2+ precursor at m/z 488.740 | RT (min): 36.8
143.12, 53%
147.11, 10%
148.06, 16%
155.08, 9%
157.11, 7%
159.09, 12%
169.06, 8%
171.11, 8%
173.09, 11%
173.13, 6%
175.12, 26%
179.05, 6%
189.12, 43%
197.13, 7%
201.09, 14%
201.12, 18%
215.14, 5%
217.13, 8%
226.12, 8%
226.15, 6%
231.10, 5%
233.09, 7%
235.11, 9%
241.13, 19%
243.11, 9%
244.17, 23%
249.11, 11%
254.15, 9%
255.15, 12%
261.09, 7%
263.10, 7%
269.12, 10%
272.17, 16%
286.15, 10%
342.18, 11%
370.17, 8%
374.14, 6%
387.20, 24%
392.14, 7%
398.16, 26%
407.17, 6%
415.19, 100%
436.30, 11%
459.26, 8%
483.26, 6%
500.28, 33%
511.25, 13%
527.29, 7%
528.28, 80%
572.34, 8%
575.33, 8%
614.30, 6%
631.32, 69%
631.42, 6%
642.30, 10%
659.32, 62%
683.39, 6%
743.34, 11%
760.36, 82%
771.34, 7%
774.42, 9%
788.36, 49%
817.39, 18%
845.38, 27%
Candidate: REEIMEGL
Probability: 99%
Elemental formula: C40H69N11O15S; Calculated monoisotopic mass: 975.4695 Da; Matched intensity: 57%; Protein: glutamine--fructose-6-phosphate transaminase (isomerizing) (MMYC01_206303, A0A175VXW8); Residues: 523-530; Observed mass: 975.465 Da; Peptide ends: one end was not made by the enzyme
Assigned peaks: 189.12 = y2, 286.15 = b2, 415.19 = b3, 528.28 = b4, 659.32 = b5, 788.36 = b6, 845.38 = b7, 171.11 = y2-H2O, 269.12 = b2-NH3, 398.16 = b3-NH3, 511.25 = b4-NH3, 642.30 = b5-NH3, 387.20 = a3, 500.28 = a4, 631.32 = a5, 760.36 = a6, 817.39 = a7

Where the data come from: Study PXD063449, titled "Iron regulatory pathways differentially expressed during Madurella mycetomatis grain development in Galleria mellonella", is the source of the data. The material is from Madurella mycetomatis. Sample conditions: strain: MM55; material: mycelia; treatment: iron limitation; time: 7 days; medium: iron-deplete yeast nitrogen base with glucose and glutamine, pH 6.5; extract: SDS lysate, FASP tryptic digest. The digestion used trypsin. The instrument was Q Exactive, and the fragmentation method was HCD.